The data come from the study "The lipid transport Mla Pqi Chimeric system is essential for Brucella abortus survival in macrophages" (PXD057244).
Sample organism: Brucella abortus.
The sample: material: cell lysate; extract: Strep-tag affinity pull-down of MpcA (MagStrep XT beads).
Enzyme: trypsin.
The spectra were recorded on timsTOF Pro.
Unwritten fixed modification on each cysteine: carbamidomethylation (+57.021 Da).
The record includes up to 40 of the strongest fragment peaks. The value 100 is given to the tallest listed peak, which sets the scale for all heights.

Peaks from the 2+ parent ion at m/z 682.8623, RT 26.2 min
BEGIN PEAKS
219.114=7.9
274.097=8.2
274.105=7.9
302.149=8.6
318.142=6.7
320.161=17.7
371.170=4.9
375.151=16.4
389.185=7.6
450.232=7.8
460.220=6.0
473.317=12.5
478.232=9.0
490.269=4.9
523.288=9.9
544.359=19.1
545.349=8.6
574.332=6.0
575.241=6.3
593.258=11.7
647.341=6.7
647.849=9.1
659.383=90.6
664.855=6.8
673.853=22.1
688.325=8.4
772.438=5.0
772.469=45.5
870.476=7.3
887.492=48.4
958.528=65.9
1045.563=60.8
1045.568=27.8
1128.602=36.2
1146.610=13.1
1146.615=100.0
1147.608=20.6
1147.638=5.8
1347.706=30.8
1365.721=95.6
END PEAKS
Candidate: AFTSADIDAAVKR (secure)
Mods: none
Elemental formula: C59H97N17O20
Theoretical neutral mass: 1363.7096 Da
Precursor mass error: +0.3 ppm
Explained intensity: 63%
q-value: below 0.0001
Protein match: Outer membrane protein assembly factor BamA (bamA, Q57CY5)
Position in protein: 68-80
Taxon: Brucella abortus
Stretches of unproven order: A10-R13
Fragment annotation: y4 473.317; y5 544.359; y6 659.383; y7 772.469; y8 887.492; y9 958.528; y10 1045.563; y10(2+) 523.288; y11 1146.610; y12(2+) 647.341; b2 219.114; b3 320.161; b5 478.232; b6 593.258; y8-17 870.476; y11-18 1128.602; b3-18 302.149; b4-18 389.185; b5-18 460.220; b6-18 575.241; b7-18 688.325; a5 450.232; precursor-18(2+) 673.853; int(SAD) 274.105; int(TSAD) 375.151; y12(2+) 13C 647.849